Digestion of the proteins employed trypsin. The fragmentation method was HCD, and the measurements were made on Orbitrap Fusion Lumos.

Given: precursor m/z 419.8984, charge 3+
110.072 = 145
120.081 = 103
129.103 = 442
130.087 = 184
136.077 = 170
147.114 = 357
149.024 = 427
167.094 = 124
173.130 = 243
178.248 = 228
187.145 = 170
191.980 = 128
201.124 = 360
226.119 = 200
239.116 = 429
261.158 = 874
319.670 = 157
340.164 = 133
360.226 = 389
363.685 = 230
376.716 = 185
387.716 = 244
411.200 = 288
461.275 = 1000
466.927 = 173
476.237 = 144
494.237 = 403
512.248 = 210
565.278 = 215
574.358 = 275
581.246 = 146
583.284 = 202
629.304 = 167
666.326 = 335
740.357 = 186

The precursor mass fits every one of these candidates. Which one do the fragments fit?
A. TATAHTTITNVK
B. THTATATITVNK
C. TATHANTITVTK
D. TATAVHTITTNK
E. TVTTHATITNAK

THTATATITVNK, labeled B.

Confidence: confident
Ion assignments: y1 +K 147.11, y2 +N 261.16, y3 +V 360.23, y4 +T 461.28, y5 +I 574.36, b2 +TH 239.12, b3 +T 340.16, b4 +A 411.20, b5 +T 512.25, b6 +A 583.28, y1-H2O 129.10, y1-NH3 130.09, b5-H2O 494.24, b6-H2O 565.28, b7-H2O 666.33, int. TV-CO 173.13, int. TV 201.12, immonium H 110.07